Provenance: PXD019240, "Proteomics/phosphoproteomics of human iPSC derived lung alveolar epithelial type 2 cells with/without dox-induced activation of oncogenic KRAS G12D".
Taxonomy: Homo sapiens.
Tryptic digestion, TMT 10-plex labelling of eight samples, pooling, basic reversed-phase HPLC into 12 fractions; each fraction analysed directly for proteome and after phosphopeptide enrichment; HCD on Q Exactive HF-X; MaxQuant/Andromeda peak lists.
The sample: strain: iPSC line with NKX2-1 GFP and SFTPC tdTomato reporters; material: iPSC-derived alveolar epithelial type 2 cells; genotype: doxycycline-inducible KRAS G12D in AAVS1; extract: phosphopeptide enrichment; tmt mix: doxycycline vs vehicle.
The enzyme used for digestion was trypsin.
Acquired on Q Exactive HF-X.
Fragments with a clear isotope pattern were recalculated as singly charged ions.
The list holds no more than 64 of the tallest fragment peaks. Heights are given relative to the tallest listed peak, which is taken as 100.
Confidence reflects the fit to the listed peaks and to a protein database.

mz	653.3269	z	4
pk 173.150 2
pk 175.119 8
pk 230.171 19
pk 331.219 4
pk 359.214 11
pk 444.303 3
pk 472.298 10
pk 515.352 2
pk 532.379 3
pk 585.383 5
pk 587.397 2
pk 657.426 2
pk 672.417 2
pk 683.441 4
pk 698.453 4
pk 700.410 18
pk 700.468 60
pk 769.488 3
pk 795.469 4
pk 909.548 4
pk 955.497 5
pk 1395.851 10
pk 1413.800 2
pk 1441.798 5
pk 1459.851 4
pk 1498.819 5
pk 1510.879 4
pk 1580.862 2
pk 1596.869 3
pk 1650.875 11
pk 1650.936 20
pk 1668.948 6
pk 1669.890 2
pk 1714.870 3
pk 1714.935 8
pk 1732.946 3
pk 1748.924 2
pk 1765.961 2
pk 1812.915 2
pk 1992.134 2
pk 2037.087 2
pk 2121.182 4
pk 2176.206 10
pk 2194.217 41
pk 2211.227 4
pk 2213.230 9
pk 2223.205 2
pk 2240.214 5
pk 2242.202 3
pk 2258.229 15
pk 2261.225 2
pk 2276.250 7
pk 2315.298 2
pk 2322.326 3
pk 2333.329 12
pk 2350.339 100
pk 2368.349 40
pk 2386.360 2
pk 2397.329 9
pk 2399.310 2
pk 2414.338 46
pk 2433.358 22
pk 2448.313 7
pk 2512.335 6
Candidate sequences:
1. (tmt)-EIIDAS(ph)DK(tmt)EGM(ox)S(ph)PAK(tmt)R (firm, 99%)
Chemical formula: C96[13C]12H185N24[15N]3O40P2S
Calculated mass: 2609.2782 Da
Share of listed intensity explained: 27%
Protein match: Serine/threonine-protein kinase PRP4 homolog (PRP4K, Q13523)
Protein positions: 82-97
Protein's organism: Homo sapiens
Order taken from the database: A5-S12, P13-A14
Fragment matches: 175.119 (y1); 532.379 (y2); 700.468 (y4); 359.214 (b1); 472.298 (b2); 585.383 (b3); 700.410 (b4); 515.352 (y2-NH3); 683.441 (y4-NH3); 769.488 (y5-H3PO4); 1459.851 (y9-H3PO4); 1812.915 (y12-H3PO4); 955.497 (b7-H3PO4); 1441.798 (b9-H3PO4); 1498.819 (b10-H3PO4); 331.219 (a1); 444.303 (a2); 672.417 (a4); 230.171 (intact tag)